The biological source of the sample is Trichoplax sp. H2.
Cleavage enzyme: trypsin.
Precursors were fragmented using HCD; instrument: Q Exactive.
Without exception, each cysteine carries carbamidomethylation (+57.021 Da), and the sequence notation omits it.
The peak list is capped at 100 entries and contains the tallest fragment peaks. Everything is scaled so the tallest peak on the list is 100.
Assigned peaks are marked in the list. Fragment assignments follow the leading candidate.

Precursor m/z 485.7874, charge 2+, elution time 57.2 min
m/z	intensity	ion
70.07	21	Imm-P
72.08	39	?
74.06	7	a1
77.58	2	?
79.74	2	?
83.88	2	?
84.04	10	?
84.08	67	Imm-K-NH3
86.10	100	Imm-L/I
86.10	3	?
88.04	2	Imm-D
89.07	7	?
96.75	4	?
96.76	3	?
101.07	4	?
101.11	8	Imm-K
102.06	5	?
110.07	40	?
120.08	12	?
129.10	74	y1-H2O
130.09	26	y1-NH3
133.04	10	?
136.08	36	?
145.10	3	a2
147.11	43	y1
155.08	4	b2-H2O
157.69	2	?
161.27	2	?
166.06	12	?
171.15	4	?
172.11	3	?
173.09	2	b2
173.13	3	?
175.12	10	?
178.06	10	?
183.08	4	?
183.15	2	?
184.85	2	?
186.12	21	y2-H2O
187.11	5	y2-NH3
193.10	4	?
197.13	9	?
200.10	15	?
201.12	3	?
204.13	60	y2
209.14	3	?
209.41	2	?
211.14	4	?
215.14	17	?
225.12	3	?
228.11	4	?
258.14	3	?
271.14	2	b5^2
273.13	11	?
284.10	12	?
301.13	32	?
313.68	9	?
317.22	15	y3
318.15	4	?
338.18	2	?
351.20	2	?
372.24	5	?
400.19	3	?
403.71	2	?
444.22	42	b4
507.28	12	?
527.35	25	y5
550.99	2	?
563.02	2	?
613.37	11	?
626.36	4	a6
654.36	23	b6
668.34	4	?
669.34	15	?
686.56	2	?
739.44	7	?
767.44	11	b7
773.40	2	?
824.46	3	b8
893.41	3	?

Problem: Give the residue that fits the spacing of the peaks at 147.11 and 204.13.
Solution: Gap: 57.02 | Match: glycine (G) | Residue mass: 57.02

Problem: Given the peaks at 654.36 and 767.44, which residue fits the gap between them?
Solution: The two peaks differ by 113.08; this matches leucine or isoleucine (L/I), residue mass 113.08.

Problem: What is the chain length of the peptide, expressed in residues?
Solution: Number of residues: 9.

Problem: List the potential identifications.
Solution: TARDPLLGK
Confidence: 0.99
Other candidates: none

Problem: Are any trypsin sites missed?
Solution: No cut occurred after R3, so the count is 1.